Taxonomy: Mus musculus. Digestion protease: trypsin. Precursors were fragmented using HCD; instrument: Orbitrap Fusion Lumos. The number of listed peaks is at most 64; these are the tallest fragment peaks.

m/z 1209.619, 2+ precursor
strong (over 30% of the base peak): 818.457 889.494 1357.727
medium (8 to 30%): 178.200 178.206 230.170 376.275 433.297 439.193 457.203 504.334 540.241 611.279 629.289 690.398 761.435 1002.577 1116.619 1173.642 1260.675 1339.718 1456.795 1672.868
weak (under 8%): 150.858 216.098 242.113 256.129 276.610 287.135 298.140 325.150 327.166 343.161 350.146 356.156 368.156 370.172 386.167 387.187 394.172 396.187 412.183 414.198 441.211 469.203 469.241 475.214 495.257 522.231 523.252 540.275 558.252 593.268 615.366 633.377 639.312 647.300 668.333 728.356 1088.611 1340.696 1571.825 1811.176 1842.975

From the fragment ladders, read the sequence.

The precursor ion at m/z 1209.619 carries charge 2+, so its neutral mass is 2417.223 Da.

From a start of water plus a proton (19.018), the y ions read from the C-terminal end:
y1 376.275: +357.257 = K(+229.16)
y2 433.297: +57.022 = G
y3 504.334: +71.037 = A
y4 633.377: +129.043 = E
y5 690.398: +57.021 = G
y6 761.435: +71.037 = A
y7 818.457: +57.022 = G
y8 889.494: +71.037 = A
y9 1002.577: +113.083 = L/I
y10 1116.619: +114.042 = N
y11 1173.642: +57.023 = G
y12 1260.675: +87.033 = S
y13 1357.727: +97.052 = P
y14 1456.795: +99.068 = V
y15 1571.825: +115.030 = D
y16 1672.868: +101.043 = T
y18 1842.975: +170.107 = perhaps A + V, or G + L/I (order unknown)
Between the last y ion and the whole peptide (MH+): 575.26 = a stretch of undetermined residues

b series, N-terminal end first, starting from the mass of a proton (1.007):
b? 216.098: +215.091 = perhaps N + T, or Q + S (order unknown)
b? 475.214: +259.116 = perhaps C(+57.02) + V, or M + Q (order unknown)
b? 647.300: +172.086 = perhaps A + T (order unknown)

Across the two ladders, b 475.214 to the complement of y 1842.975: 101.05 = T
Across the two ladders, b 647.300 to the complement of y 1842.975: 71.04 = A
Across the two ladders, b 647.300 to the complement of y 1672.868: 99.07 = V

That gives {215.091}{259.116}TAVTDVPSGNLAGAGEAGK(tmt); these steps do not settle the rest. Any L could be I.

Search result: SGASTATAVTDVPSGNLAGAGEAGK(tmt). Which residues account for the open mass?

Gap 215.091 -> SGA (215.091)
Gap 259.116 -> STA (259.117)
The peptide's calculated mass is 2417.224 Da.

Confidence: almost certain
Assignments:
y13	1357.727
y7	818.457
y8	889.494
y5	690.398
y3	504.334
y14	1456.795
y6	761.435
y16	1672.868
y9	1002.577
y12	1260.675
y2	433.297
y13-H2O	1339.718
b8-H2O	629.289
y11	1173.642
whole tag	230.170
b6-H2O	457.203
y1	376.275
y10	1116.619
y15	1571.825
int. PSG	242.113
y13-NH3	1340.696
b7-H2O	558.252
b8	647.300
int. PSGNL	469.241
int. PSGN	356.156
b3	216.098
b9-H2O	728.356
y4	633.377
y18	1842.975
int. PSGNLA	540.275
b6	475.214
b5-H2O	386.167
y4-H2O	615.366
int. AVTD	387.187